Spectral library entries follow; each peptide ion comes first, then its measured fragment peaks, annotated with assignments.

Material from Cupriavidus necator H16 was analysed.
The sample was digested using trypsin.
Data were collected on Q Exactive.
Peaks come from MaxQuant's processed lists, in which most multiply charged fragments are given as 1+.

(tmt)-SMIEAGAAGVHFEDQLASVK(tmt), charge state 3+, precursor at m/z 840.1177
101.072 13 imm. Q
102.056 7 imm. E
104.054 4 imm. M
110.072 100 imm. H
112.088 4
115.088 5
120.082 25 imm. F
136.077 26
141.103 8
143.119 5
144.078 13
155.083 5
158.094 5
169.098 17
173.150 9
175.120 23
183.150 5
185.093 5
186.154 6
193.098 15
200.104 5 AGA internal
213.088 5
216.099 4 DQ-CO internal
219.151 4
230.172 77 tag ion
238.120 4
242.115 5
244.094 8 DQ internal
256.130 8
257.142 10 HF-CO internal
257.162 14
268.167 8
272.173 7
285.136 14 HF internal
285.157 5
306.183 8
315.220 16
315.261 9
317.204 9 b1+
343.256 12
376.278 56 y1+
381.209 6
396.168 6
448.245 8 b2+
465.176 6
475.347 12 y2+
480.757 6
490.321 18
493.171 12
501.306 4
529.204 5 HFED internal
561.330 12 b3+
562.377 27 y3+
591.368 24
606.253 9
613.897 5
629.432 4
633.416 39 y4+
678.420 7
690.370 20 b4+
704.452 10
735.297 22
746.501 19 y5+
761.408 14 b5+
770.418 5
779.418 4
818.435 35 b6+
820.383 5
848.380 27
857.528 4 y6-NH3+
872.929 4
874.558 12 y6+
875.432 6
887.504 4
889.467 38 b7+
943.467 6 b16++
960.506 8 b8+
961.459 20
976.568 9
989.586 13 y7+
1017.526 65 b9+
1032.496 9
1088.610 5
1116.596 44 b10+
1118.627 20 y8+
1225.663 6 a11+
1249.673 5
1253.655 42 b11+
1265.694 18 y9+
1337.828 5
1372.724 5 a12+
1400.721 10 b12+
1402.752 18 y10+
1483.895 8
1529.769 11 b13+
1644.791 29 b14+
1661.825 7
1772.850 16 b15+
1866.736 5
2518.354 19 p+
Assignment confidence: 0.99

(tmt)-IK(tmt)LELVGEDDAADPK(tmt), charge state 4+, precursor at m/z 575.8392
101.072 1
102.056 6 imm. E
104.054 3
110.072 2
115.088 2 AA-CO internal
120.082 6
133.087 1
136.077 6
141.067 4
143.083 3 AA internal
157.098 1 VG internal
159.078 8 GE-CO internal
159.093 5
169.098 1
169.135 1
170.046 1
173.151 2
175.120 2
176.161 1
185.057 1
185.093 3 DP-CO internal
185.166 1
186.154 1
187.073 12 GE internal
188.161 1
203.067 1 DD-CO internal
213.088 2 DP internal
215.141 2
227.068 2
230.172 25 tag ion
231.063 3 DD internal
236.668 1
237.170 46 y2++
242.162 3
248.182 1
258.110 3 DAA internal
284.089 3 GED-H2O internal
302.100 5 GED internal
315.262 2 a1+
317.207 3
329.241 1
330.272 1
342.095 1
343.256 4 b1+
359.250 1 y1-NH3+
375.275 1
376.278 48 y1+
386.262 1
399.117 2
417.127 4 GEDD internal
470.156 1
471.324 3
473.331 100 y2+
489.362 4
553.322 5
570.346 2 y3-H2O+
583.344 1
586.345 1
588.359 12 y3+
641.339 2
652.425 2
654.377 2
659.395 3 y4+
672.521 2 a2+
700.516 7 b2+
715.360 8
720.380 1
767.453 2 p+++
785.605 3 a3+
813.601 5 b3+
834.421 1
846.401 2
898.599 2
903.444 1
914.648 6 a4+
921.454 1
942.644 60 b4+
999.672 1
1027.734 12 a5+
1055.728 68 b5+
1074.510 2
1111.611 5
1126.801 10 a6+
1149.583 2
1154.796 57 b6+
1211.818 28 b7+
1312.864 5 a8+
1340.860 19 b8+
1357.884 1
1413.785 5
1437.878 1 b9-H2O+
1455.888 22 b9+
1472.911 1
1498.930 3
1552.906 8 b10-H2O+
1570.914 100 b10+
1613.955 2 a11+
1641.951 11 b11+
1828.018 3 b13+
Assignment confidence: 0.99

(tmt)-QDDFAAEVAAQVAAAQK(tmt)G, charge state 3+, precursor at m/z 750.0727
101.072 11 imm. Q
102.056 19 imm. E
104.054 6
110.072 18
112.088 5
115.088 4 AA-CO internal
116.072 3
120.082 26 imm. F
132.082 3
136.077 25
143.083 9 AA internal
143.119 8 VA-CO internal
155.083 3
158.093 5
159.093 12
167.094 4
168.078 4
169.098 3
169.135 8
171.114 6 VA internal
173.130 3
173.151 7
175.120 19
183.077 2 AE-H2O internal
183.089 3
183.114 4
183.151 7
185.094 3
185.130 4
185.166 3
186.154 4
197.130 5
199.109 3
200.104 11 AQ internal
200.141 4 QV-CO internal
201.088 16 AE internal
201.125 4 EV-CO internal
211.145 5
213.089 3
215.140 3
228.136 5 QV internal
229.120 5 EV internal
230.172 51 tag ion
242.152 4 VAA internal
244.095 3
271.142 5 AAQ internal
272.126 3 AAE internal
282.147 5 AEV-H2O internal
299.174 4 AQV internal
300.157 3 AEV internal
301.691 4
312.157 4
325.188 2
329.240 3
343.257 4
344.215 2
353.184 3
368.182 3
370.212 3 VAAQ internal
376.278 26
386.261 3
403.700 13
433.300 22 y2+
447.316 5
472.292 3
473.257 4 b2+
475.346 3
489.363 3
544.332 3 y3-NH3+
561.358 17 y3+
588.284 8 b3+
602.375 5
620.325 3
627.404 2
628.400 4 AAQK(tmt) internal
632.395 22 y4+
699.433 3
703.432 19 y5+
709.410 4
735.351 15 b4+
757.442 2
771.497 4
773.421 4
774.468 32 y6+
806.391 28 b5+
843.406 3
872.479 2
873.539 11 y7+
877.430 54 b6+
978.476 4 a7+
989.469 3
1001.589 4 y8+
1006.471 100 b7+
1042.580 4
1072.628 2 y9+
1105.540 38 b8+
1176.578 25 b9+
1247.615 7 b10+
1473.742 4
1498.800 6
Assignment confidence: 0.99

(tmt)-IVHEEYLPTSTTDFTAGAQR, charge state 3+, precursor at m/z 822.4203
101.072 10 imm. Q
102.056 5 imm. E
110.072 12 imm. H
115.088 4
116.071 3
120.082 4 imm. F
136.076 10 imm. Y
141.103 7
143.082 6
147.114 3
155.082 3
158.093 3 y1-NH3+
169.098 21
171.114 9
173.150 3
175.120 13 y1+
181.098 3
199.109 7
200.104 7 AGA internal
226.120 5
227.104 7
230.171 23 tag ion
239.151 9
240.135 16
244.130 7
257.162 3
258.146 5
268.129 5
268.167 8
301.209 4
311.173 3
315.261 3 a1+
343.255 8 b1+
355.163 21
361.217 5
362.203 3
369.177 3
372.246 8
376.277 6
404.731 10
431.238 3 y4+
433.299 3
442.324 16 b2+
446.305 3
454.228 4
466.280 3
474.297 11
502.275 3 y5+
525.266 3
540.337 7
546.382 3
579.384 35 b3+
587.381 17
603.323 6 y6+
611.374 21
670.418 5
680.432 7 a4+
682.411 17
688.428 59
708.427 37 b4+
750.390 17 y7+
751.433 10
767.471 3
769.442 8
808.458 5
809.473 14 a5+
819.460 3 b5-H2O+
826.464 27
837.470 100 b5+
865.418 7 y8+
914.525 15
923.519 3
954.527 3
958.479 3
966.466 8 y9+
972.538 19 a6+
982.523 3 b6-H2O+
994.553 5
1000.534 48 b6+
1015.498 14
1024.574 3
1042.584 32
1065.591 7
1067.508 6 y10+
1085.623 4 a7+
1113.616 8 b7+
1114.557 5
1115.575 4
1141.652 21
1154.542 10 y11+
1212.690 10
1255.594 6 y12+
1283.725 5
1334.627 4 y13-H2O+
1352.646 25 y13+
1370.714 3
1381.726 21
1512.791 7
1579.825 3
1642.976 12
Assignment confidence: 0.99